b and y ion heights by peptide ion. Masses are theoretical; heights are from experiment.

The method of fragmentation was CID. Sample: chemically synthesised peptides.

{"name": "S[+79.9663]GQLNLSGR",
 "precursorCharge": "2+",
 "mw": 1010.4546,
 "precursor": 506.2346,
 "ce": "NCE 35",
 "mz_array": [659.383, 546.299, 319.172, 353.086, 432.257, 466.170, 693.297, 232.140, 580.213, 780.329, 394.225, 175.119, 225.027, 837.350, 422.735, 787.442],
 "intensity_array": [100, 90, 85, 77, 77, 43, 43, 33, 32, 12, 10, 6, 2, 2, 1, 1],
 "label": ["y6", "y5", "y3", "b3", "y4", "b4", "b6", "y2", "b5", "b7", "y7++", "y1", "b2", "b8", "y8++", "y7"]}

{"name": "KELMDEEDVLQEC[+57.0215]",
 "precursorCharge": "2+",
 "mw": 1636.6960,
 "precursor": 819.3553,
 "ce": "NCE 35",
 "mz_array": [1089.477, 1202.561, 1330.620, 730.335, 549.234, 1459.662, 436.150, 875.382, 308.091, 990.408, 746.339, 617.296, 371.229, 502.269, 763.329, 1136.441, 648.302, 665.813, 892.372, 1021.414, 1267.482, 258.145, 1380.566, 601.784],
 "intensity_array": [100, 92, 78, 41, 36, 33, 20, 20, 19, 17, 13, 10, 9, 9, 9, 9, 8, 8, 7, 6, 5, 3, 3, 2],
 "label": ["b9", "b10", "b11", "b12++", "y4", "b12", "y3", "b7", "y2", "b8", "b6", "b5", "b3", "b4", "y6", "y9", "y5", "b11++", "y7", "y8", "y10", "b2", "y11", "b10++"]}

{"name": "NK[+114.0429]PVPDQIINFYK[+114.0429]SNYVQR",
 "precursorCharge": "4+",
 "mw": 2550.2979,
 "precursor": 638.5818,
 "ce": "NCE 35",
 "mz_array": [732.380, 717.360, 503.769, 667.006, 773.394, 716.852, 553.309, 357.188, 447.227, 565.309, 765.389, 893.448, 560.311, 402.246, 586.296, 504.765, 829.936, 659.831, 772.399, 690.867, 617.333, 766.384, 596.313, 515.932, 1006.532, 750.383, 303.178, 793.069, 813.092, 1000.005, 679.352, 994.005, 340.180, 454.241, 624.992, 936.984, 650.362, 700.029, 1075.537, 283.158, 325.685, 383.198, 383.696, 391.200, 478.237, 663.006, 951.479, 277.158, 440.223, 595.981, 1008.522],
 "intensity_array": [100, 62, 57, 55, 53, 33, 32, 25, 24, 23, 23, 22, 21, 20, 19, 17, 17, 15, 15, 14, 12, 10, 9, 8, 8, 7, 6, 6, 6, 6, 5, 5, 4, 4, 4, 4, 3, 3, 3, 2, 2, 2, 2, 2, 2, 2, 2, 1, 1, 1, 1],
 "label": ["y17+++", "b16+++", "b8++", "y15+++", "y11++", "y10++", "b4", "b2", "b7++", "y4", "b6", "b7", "b9++", "y3", "y8++", "y7++", "y12++", "y9++", "b12++", "b11++", "b10++", "y6", "y13+++", "y11+++", "b8", "b17+++", "y2", "b18+++", "y18+++", "y15++", "y5", "b15++", "y5++", "b3", "b14+++", "b14++", "b5", "y16+++", "b16++", "y4++", "b5++", "b6++", "y6++", "y8+++", "y10+++", "b15+++", "y14++", "b4++", "y9+++", "b13+++", "y7"]}

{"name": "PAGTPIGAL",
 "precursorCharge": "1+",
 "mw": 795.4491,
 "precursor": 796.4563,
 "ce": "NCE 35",
 "mz_array": [470.297, 665.362, 537.303, 327.166, 571.345, 424.219, 594.325, 628.366, 699.404, 373.245],
 "intensity_array": [100, 23, 19, 8, 6, 5, 5, 5, 2, 1],
 "label": ["y5", "b8", "b6", "b4", "y6", "b5", "b7", "y7", "y8", "y4"]}

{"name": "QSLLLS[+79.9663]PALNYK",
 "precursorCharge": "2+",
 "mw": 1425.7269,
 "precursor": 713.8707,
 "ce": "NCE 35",
 "mz_array": [705.393, 872.391, 985.475, 424.219, 549.783, 537.303, 606.325, 310.176, 1098.559, 329.182, 442.266, 555.350, 608.340, 1211.644, 649.841, 216.098, 493.241, 890.438, 1003.522, 1280.629, 436.699, 1117.565],
 "intensity_array": [100, 46, 25, 21, 13, 12, 9, 8, 8, 6, 5, 5, 5, 5, 4, 2, 2, 2, 2, 2, 1, 1],
 "label": ["y6", "y7", "y8", "y3", "y9++", "y4", "y10++", "y2", "y9", "b3", "b4", "b5", "y5", "y10", "y11++", "b2", "y8++", "b8", "b9", "b11", "y7++", "b10"]}

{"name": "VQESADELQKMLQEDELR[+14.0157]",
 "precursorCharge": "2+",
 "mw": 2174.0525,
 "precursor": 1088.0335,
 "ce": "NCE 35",
 "mz_array": [1047.514, 1175.609, 916.473, 1303.667, 1416.752, 1545.794, 909.949, 803.389, 974.470, 1744.806, 1259.594, 1372.678, 1660.821, 431.261, 773.401, 675.331, 1000.458, 872.400, 1500.736, 1873.848, 546.288, 830.914, 1629.779, 630.273, 866.433, 759.316, 1128.553, 1731.858, 1818.890, 1986.932, 708.879, 1038.499, 1947.933, 357.177, 444.209, 515.246, 872.907],
 "intensity_array": [100, 69, 61, 48, 42, 42, 38, 30, 30, 27, 25, 16, 15, 14, 14, 12, 11, 10, 9, 9, 8, 8, 8, 7, 6, 5, 5, 5, 5, 5, 4, 3, 3, 2, 2, 2, 1],
 "label": ["y8", "y9", "y7", "y10", "y11", "y12", "y15++", "y6", "y16++", "b15", "b11", "b12", "y13", "y3", "y12++", "y5", "b9", "b8", "b13", "b16", "y4", "y13++", "b14", "b6", "y14++", "b7", "b10", "y14", "y15", "b17", "y11++", "y17++", "y16", "b3", "b4", "b5", "b15++"]}

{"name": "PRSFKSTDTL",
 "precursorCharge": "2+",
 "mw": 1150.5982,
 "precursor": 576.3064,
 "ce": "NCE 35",
 "mz_array": [510.759, 460.235, 616.357, 488.262, 919.463, 402.722, 527.780, 254.161, 536.256, 233.150, 804.436, 898.452, 406.213, 703.389, 664.351, 1020.511],
 "intensity_array": [100, 92, 46, 36, 28, 18, 18, 15, 15, 10, 10, 10, 8, 8, 5, 3],
 "label": ["b9++", "b8++", "b5", "b4", "b8", "b7++", "y9++", "b2", "y5", "y2", "b7", "y8", "y7++", "b6", "y6", "b9"]}